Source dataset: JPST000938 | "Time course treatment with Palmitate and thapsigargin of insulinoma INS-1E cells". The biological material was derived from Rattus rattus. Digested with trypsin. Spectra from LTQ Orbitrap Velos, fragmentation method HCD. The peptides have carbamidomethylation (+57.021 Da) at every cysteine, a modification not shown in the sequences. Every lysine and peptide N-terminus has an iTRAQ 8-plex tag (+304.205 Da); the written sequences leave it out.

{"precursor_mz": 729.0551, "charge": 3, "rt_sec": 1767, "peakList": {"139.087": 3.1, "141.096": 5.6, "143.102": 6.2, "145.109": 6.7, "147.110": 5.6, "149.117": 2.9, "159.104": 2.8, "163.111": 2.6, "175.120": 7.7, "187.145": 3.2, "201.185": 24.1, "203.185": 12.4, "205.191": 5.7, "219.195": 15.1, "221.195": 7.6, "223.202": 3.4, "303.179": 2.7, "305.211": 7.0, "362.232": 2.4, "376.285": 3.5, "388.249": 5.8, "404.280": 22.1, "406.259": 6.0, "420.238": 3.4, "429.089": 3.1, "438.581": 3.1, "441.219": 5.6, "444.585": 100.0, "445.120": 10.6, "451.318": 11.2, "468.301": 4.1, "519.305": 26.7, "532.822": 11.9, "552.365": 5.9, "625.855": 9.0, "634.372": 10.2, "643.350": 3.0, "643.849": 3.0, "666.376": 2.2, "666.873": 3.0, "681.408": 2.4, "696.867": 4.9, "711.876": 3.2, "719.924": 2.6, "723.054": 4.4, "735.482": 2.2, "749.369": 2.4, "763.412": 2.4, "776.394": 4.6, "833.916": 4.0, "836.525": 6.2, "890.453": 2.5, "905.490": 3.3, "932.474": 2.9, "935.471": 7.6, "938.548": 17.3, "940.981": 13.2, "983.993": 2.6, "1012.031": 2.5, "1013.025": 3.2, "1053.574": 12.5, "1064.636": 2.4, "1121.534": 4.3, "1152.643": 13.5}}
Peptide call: TIDEGDADEVTKQR 0.99
Monoisotopic mass: 2184.1484 Da
Bond coverage: 11 of 13
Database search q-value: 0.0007
Protein match: Lysine-specific demethylase (Kdm3b, A0A8I5ZXX2)
Residues: 1590-1603
Order not fixed by the main ion series: G5-D6, A7-D8
Identified fragments: 175.120 (y1) | 303.179 (y2) | 735.482 (y3) | 836.525 (y4) | 468.301 (y5²⁺) | 1064.636 (y6) | 532.822 (y6²⁺) | 625.855 (y8²⁺) | 711.876 (y10²⁺) | 776.394 (y11²⁺) | 833.916 (y12²⁺) | 890.453 (y13²⁺) | 406.259 (b1) | 634.372 (b3) | 763.412 (b4) | 935.471 (b6) | 1121.534 (b8) | 723.054 (precursor-H2O³⁺) | 305.211 (whole tag)